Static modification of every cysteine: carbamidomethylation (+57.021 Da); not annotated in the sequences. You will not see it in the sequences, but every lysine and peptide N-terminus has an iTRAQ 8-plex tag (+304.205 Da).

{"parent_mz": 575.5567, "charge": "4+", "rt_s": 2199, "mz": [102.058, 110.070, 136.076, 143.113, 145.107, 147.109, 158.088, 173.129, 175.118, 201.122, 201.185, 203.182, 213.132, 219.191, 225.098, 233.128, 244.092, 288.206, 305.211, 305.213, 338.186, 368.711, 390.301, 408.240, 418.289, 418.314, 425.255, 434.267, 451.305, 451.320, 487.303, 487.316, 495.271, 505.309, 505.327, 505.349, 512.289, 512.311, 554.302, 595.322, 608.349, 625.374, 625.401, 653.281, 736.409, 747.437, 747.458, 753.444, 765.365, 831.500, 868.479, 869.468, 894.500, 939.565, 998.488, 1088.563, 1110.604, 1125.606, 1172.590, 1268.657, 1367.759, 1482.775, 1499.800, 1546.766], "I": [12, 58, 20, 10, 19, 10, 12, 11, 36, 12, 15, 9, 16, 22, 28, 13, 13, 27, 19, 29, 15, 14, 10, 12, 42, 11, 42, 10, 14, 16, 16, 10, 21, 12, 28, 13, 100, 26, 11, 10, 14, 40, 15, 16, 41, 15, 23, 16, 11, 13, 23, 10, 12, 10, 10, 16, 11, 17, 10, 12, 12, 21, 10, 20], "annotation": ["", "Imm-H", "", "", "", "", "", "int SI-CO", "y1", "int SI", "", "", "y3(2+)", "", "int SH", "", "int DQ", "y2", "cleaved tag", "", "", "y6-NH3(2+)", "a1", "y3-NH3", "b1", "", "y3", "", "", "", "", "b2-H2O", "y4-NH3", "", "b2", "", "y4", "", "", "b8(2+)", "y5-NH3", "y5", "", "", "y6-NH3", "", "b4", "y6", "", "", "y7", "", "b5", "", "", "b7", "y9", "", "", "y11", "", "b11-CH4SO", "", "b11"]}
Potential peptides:
1. ISIEM[+15.9949]HGTLEDQLSHLR (very high, 99%)
PTMs: oxidation on M5
Monoisotopic mass: 2298.1945 Da
Precursor mass error: +1.4 ppm
Matched intensity: 62%
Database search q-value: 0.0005
Observed mass: 2298.198 Da
Order not fixed by the main ion series: I3-E4, L9-E10

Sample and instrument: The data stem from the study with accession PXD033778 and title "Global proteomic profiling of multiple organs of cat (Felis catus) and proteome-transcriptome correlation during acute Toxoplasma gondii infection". The sample derives from Felis catus. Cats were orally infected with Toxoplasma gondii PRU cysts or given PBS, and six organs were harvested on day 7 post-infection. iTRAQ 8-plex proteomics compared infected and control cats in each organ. Sample conditions: time: 7 days post-infection. The peptides come from proteins digested with trypsin. The instrument used was TripleTOF 5600.